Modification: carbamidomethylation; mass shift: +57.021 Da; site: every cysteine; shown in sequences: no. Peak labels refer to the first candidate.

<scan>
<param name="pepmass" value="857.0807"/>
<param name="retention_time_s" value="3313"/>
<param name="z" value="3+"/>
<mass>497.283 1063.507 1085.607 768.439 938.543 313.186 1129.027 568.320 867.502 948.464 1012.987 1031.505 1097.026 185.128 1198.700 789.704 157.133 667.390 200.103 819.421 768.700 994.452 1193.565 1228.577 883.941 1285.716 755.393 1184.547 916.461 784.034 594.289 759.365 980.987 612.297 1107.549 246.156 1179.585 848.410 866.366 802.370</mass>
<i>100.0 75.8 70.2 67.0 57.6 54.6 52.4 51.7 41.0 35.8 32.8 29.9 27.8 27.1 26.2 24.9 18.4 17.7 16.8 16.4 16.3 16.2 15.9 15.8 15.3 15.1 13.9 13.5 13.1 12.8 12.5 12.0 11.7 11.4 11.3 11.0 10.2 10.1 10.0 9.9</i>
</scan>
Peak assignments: 246.16 (y2), 866.37 (y7), 994.45 (y8), 1107.55 (y9), 755.39 (y13 2+), 819.42 (y14 2+), 883.94 (y15 2+), 948.46 (y16 2+), 1012.99 (y17 2+), 1063.51 (y18 2+), 1129.03 (y19 2+), 1228.58 (y21 2+), 185.13 (b2), 313.19 (b3), 802.37 (y7-CH4SO), 916.46 (y16-CH4SO 2+), 980.99 (y17-CH4SO 2+), 1031.51 (y18-CH4SO 2+), 1097.03 (y19-CH4SO 2+), 1184.55 (y20-NH3 2+), 157.13 (a2)
Best hit: IAQMTEEEQFALALKM[Oxidation]SEQEAR
Chance of being right: 99%
Modifications: oxidation on M16
Chemical formula: C108H177N29O39S2
Calculated monoisotopic mass: 2568.2200 Da
Intensity explained: 47%
Protein: BRCA1-A complex subunit RAP80 (UIMC1, Q96RL1)
Protein's organism: Homo sapiens
Residues whose order the peaks leave open: F10-A13, M16-E20, A21-R22

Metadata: Organism: Homo sapiens. Proteins were digested with trypsin. Fragmentation: HCD.